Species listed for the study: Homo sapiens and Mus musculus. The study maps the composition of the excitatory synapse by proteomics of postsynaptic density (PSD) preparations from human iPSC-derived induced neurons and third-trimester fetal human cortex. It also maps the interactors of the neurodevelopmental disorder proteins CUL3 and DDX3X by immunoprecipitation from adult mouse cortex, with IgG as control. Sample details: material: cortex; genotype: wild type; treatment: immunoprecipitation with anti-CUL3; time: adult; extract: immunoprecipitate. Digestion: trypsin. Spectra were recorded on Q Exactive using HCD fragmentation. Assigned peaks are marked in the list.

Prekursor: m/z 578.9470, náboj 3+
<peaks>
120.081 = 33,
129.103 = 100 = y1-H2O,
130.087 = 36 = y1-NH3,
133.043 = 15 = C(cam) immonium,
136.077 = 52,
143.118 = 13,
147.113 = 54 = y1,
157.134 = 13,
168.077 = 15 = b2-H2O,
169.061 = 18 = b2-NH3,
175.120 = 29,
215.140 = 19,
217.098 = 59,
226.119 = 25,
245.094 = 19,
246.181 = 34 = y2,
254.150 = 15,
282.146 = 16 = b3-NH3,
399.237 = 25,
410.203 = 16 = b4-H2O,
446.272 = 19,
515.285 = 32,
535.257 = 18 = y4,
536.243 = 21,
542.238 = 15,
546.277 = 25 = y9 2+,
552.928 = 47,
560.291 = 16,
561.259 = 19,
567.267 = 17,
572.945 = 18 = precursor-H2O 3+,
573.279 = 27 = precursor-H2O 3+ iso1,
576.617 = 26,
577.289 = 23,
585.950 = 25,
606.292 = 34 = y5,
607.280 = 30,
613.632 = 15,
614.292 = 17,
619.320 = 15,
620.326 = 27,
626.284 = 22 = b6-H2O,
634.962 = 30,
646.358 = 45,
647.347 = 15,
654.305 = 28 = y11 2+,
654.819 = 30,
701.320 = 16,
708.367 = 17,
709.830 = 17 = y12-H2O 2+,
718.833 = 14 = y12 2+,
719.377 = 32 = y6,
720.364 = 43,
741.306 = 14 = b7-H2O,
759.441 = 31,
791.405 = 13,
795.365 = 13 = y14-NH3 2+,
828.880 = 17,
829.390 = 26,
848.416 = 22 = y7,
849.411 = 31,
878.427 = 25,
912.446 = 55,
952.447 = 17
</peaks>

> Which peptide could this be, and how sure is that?
QGLETDN[+0.9840]KELAC[+57.0215]EVK, probable